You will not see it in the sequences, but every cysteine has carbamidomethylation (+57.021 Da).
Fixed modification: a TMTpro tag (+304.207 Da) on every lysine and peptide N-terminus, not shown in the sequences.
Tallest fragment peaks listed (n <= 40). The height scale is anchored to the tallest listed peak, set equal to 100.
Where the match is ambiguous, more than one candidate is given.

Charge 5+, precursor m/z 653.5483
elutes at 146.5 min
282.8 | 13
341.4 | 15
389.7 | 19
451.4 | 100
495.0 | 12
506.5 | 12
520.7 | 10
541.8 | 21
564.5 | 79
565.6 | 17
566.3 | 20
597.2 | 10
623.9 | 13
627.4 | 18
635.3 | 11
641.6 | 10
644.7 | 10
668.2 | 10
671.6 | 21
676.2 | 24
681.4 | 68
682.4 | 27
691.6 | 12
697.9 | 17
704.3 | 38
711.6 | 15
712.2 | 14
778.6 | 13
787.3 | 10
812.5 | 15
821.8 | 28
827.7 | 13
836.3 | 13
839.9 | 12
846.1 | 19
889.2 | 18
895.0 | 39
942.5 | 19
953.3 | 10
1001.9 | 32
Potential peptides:
#1 NFDPPIEEFNDPYQQLVTTFIK (very strong, 99%)
Calculated mass: 3262.7047 Da
Error: +0.1 ppm
Bonds covered: 9 of 21
From protein: Prenylcysteine oxidase 1 (Pcyox1, Q9CQF9)
Position in protein: 328-349
Precursor neutral mass: 3262.705 Da
Stretches of unproven order: N1-F2, P5-D11, P12-Y13, Q14-T18
Peak identities: 451.4 [y1], 564.5 [y2], 681.4 [b3], 821.8 [y11++], 682.4 [b3 iso1], 566.3 [b2], 565.6 [y2 iso1], 711.6 [y3], 812.5 [y4], 778.6 [b4], 282.8 [y2++], 691.6 [y9++]

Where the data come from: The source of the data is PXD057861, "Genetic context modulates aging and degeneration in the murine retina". Biological source: Mus musculus. Recorded for this sample: material: retina; mixed conditions: nine mouse strains at 4, 12 and 18 months, both sexes, plus pooled carrier channel. Proteins were cut into peptides with trypsin. Acquisition details: instrument Orbitrap Eclipse, fragmentation CID. Low-resolution MS/MS; allow 0.5 m/z on fragment masses.